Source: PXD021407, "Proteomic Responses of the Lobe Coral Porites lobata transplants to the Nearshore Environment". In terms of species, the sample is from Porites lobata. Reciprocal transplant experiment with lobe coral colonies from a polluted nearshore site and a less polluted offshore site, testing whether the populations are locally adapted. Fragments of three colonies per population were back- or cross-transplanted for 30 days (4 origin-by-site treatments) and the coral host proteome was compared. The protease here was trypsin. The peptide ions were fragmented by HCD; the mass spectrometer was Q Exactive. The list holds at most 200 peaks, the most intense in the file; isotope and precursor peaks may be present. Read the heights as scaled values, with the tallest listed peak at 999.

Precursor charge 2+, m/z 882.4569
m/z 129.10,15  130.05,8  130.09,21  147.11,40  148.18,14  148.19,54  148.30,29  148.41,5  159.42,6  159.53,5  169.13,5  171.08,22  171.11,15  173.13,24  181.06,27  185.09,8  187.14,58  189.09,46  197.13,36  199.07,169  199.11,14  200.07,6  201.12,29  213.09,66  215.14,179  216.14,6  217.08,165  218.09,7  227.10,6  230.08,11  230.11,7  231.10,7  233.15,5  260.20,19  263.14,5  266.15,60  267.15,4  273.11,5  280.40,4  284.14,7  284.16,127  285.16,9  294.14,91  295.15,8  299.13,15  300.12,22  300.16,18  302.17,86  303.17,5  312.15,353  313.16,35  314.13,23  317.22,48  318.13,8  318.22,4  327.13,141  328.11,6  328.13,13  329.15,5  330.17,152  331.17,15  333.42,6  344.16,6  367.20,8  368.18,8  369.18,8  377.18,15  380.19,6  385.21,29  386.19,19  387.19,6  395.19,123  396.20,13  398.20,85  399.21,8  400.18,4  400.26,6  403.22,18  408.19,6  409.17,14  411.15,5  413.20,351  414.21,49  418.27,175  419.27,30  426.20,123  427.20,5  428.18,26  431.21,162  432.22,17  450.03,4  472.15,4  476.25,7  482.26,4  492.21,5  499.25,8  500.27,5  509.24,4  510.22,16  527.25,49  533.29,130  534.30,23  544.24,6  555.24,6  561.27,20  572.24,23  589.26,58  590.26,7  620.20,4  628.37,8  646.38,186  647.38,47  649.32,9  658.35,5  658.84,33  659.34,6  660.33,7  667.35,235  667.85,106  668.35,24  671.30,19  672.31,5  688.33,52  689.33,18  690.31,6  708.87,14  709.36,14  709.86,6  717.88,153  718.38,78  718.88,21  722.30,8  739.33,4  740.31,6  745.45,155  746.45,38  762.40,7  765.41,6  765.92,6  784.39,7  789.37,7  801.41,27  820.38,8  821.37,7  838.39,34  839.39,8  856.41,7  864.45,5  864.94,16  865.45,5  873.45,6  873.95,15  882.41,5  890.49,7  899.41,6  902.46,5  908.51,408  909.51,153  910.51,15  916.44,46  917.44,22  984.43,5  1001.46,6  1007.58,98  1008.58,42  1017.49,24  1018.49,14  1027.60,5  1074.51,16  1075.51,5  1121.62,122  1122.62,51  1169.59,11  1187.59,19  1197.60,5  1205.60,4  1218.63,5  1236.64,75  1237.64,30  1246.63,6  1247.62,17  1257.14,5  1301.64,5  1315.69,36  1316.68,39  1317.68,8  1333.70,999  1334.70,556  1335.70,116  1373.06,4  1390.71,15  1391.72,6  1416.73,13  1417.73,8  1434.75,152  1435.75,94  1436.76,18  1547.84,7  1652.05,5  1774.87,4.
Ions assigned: 129.10 y1-H2O, 130.09 y1-NH3, 147.11 y1, 171.11 int GL, 173.13 int SI-CO, 185.09 int PD-CO, 187.14 int IT-CO, 189.09 a2, 197.13 int IT-H2O, 199.07 b2-H2O, 199.11 int TP, 200.07 b2-H2O+i, 201.12 int SI, 213.09 int PD, 215.14 int IT, 216.14 int IT+i, 217.08 b2, 218.09 b2+i, 230.08 int DN, 260.20 y2, 263.14 int VY, 302.17 a3, 303.17 a3+i, 312.15 b3-H2O, 313.16 b3-H2O+i, 314.13 int TPD, 317.22 y3, 318.22 y3+i, 327.13 int PDN, 328.13 int PDN+i, 329.15 int DNV, 330.17 b3, 331.17 b3+i, 377.18 int NVY, 387.19 int LDTG, 400.26 y4-H2O, 403.22 a4, 413.20 b4-H2O, 414.21 b4-H2O+i, 418.27 y4, 419.27 y4+i, 426.20 int PDNV, 427.20 int PDNV+i, 428.18 int TPDN, 431.21 b4, 432.22 b4+i, 476.25 int NVYV, 492.21 int DNVY, 533.29 y5, 534.30 y5+i, 589.26 int PDNVY, 590.26 int PDNVY+i, 628.37 y6-H2O, 646.38 y6, 647.38 y6+i, 658.35 y12-H2O^2, 658.84 y12-NH3^2, 659.34 y12-NH3^2+i, 667.35 y12^2, 667.85 y12^2+i, 668.35 y12^2+2i, 688.33 int PDNVYV, 689.33 int PDNVYV+i, 708.87 y13-H2O^2, 709.36 y13-NH3^2, 709.86 y13-NH3^2+i, 717.88 y13^2, 718.38 y13^2+i, 718.88 y13^2+2i, 739.33 b7-H2O, 740.31 b7-NH3, 745.45 y7, 746.45 y7+i, 765.41 y14-H2O^2, 765.92 y14-H2O^2+i, 838.39 b8-H2O, 856.41 b8, 873.45 precursor-H2O^2, 873.95 precursor-NH3^2, 890.49 y8-H2O, 908.51 y8, 909.51 y8+i, 910.51 y8+2i, 1001.46 b9-H2O, 1007.58 y9, 1008.58 y9+i, 1121.62 y10, 1122.62 y10+i, 1218.63 y11-H2O, 1236.64 y11, 1237.64 y11+i, 1315.69 y12-H2O, 1316.68 y12-H2O+i, 1317.68 y12-H2O+2i, 1333.70 y12, 1334.70 y12+i, 1335.70 y12+2i, 1416.73 y13-H2O, 1417.73 y13-H2O+i, 1434.75 y13, 1435.75 y13+i, 1436.76 y13+2i, 1547.84 y14
Assignment: ESITPDNVYVLDTGLK
Conf.: 99%
Runners-up: none
Mods: none
Elemental formula: C78H126N18O28
Calculated mass: 1762.8989 Da
Precursor mass error: +0.2 ppm
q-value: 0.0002
From protein: Gelsolin-like domain-containing protein (PLOB_00030626, A0ABN8S370)
Residues: 192-207
Precursor neutral mass: 1762.899 Da
Order not fixed by the main ion series: E1-S2